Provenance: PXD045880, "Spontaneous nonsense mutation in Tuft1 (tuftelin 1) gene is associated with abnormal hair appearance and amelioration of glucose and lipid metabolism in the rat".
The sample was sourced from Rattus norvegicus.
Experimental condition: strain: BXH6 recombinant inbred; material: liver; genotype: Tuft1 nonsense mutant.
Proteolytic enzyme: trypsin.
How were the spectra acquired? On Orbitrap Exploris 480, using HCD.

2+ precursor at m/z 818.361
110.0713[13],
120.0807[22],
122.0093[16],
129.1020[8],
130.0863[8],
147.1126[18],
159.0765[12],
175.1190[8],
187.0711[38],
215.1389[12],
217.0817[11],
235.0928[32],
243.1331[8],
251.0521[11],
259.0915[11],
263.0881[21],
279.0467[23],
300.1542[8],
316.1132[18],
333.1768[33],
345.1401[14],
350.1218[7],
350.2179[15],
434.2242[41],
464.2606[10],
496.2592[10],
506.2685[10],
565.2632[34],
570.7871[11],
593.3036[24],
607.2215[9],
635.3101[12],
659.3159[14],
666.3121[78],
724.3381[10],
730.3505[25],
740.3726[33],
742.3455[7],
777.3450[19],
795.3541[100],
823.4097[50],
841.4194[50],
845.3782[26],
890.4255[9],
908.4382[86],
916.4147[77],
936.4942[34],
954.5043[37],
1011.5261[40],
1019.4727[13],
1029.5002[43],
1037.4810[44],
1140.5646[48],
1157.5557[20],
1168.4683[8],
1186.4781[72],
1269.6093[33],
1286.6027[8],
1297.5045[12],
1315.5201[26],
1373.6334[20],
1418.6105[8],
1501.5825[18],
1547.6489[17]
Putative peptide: C[+45.9877]LSEQIADAYSSFR (almost certain, 99%)
Mods: methylthio (MMTS) blocking on C1 | Theoretical neutral mass: 1634.7069 Da | Cleavages seen: 9 of 13 | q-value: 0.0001 | Organism: Rattus norvegicus | Measured neutral mass: 1634.707 Da
Peak assignments:
- 175.12: y1
- 659.32: y5
- 730.35: y6
- 845.38: y7
- 916.41: y8
- 1029.50: y9
- 1157.56: y10
- 1286.60: y11
- 1373.63: y12
- 263.09: b2
- 350.12: b3
- 607.22: b5
- 1297.50: b12-17
- 122.01: a1
- 235.09: a2
- 300.15: int(IAD)
- 345.14: int(SEQ)
- 120.08: F immonium